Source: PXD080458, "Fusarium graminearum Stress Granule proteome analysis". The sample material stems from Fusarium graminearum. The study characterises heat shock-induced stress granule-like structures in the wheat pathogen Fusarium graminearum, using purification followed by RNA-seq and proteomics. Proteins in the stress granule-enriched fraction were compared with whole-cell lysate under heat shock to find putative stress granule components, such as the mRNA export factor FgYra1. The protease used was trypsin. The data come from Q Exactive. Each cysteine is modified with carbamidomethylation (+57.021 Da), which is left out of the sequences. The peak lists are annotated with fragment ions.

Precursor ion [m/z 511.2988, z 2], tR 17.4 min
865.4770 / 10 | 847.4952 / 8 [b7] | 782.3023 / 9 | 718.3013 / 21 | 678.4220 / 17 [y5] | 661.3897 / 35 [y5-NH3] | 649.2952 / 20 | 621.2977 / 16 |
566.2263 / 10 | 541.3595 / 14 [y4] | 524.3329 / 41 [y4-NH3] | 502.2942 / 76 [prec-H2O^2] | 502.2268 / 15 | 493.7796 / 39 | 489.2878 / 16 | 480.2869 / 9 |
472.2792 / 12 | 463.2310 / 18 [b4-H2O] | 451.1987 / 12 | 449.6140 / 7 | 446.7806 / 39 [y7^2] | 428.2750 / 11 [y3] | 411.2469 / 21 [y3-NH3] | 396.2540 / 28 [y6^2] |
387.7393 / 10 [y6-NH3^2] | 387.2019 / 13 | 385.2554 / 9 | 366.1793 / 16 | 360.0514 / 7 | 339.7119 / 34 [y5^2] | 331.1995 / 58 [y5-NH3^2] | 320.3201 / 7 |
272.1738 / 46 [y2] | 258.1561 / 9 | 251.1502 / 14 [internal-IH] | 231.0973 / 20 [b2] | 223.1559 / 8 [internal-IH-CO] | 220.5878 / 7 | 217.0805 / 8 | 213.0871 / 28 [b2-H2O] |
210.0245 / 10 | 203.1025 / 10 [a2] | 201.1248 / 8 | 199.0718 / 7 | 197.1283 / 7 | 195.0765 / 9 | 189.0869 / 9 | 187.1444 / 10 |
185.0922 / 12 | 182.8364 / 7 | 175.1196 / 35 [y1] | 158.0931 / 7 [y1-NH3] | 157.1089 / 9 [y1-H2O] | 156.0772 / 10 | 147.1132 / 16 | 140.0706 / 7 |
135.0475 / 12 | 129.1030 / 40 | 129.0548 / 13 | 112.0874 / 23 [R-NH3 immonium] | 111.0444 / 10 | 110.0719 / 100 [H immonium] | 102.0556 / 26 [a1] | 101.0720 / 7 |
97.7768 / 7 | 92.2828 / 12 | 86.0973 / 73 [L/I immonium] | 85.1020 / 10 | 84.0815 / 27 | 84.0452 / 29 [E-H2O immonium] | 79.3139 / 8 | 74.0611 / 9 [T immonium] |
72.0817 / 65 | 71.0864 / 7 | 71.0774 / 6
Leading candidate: ETIHLRPR
Certainty: 0.99
Elemental formula: C44H76N16O12
Calculated monoisotopic mass: 1020.5829 Da
Bond coverage: 7 of 7
Protein match: Uncharacterized protein (FUG_LOCUS323951, A0A2H3G3C3)
Protein positions: 223-230
Residues the ladder does not order: none